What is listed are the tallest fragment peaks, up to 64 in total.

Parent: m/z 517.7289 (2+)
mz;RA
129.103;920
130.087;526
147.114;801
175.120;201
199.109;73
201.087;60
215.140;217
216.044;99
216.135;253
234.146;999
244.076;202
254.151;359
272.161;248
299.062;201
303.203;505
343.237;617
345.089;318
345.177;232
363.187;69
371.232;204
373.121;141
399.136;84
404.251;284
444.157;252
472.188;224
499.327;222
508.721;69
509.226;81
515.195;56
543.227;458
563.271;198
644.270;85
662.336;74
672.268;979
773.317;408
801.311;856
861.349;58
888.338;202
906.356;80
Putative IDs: {"M[Oxidation]NE[Dehydrated]VAEESK": "55%", "something else": "45%"}
Explained peaks: y1-H2O = 129.103; y1-NH3 = 130.087; y1 = 147.114; int AE = 201.087; y2-H2O = 216.135; y2 = 234.146; b2-H2O = 244.076; y3-H2O = 345.177; y3 = 363.187; b3 = 373.121; b4 = 472.188; precursor-H2O++ = 508.721; precursor-H2O++ isotope = 509.226; b5 = 543.227; y5 = 563.271; a6 = 644.270; y6 = 662.336; b6 = 672.268; a7 = 773.317; b7 = 801.311; b8 = 888.338

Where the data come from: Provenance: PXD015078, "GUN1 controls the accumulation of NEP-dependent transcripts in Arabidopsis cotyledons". Biological source: Arabidopsis thaliana. Experimental condition: strain: Col-0; genotype: wild type; material: seedlings (cotyledons); treatment: none (no lincomycin); time: 6 days after sowing; extract: soluble protein fraction. The protease used was trypsin. Spectra from Q Exactive.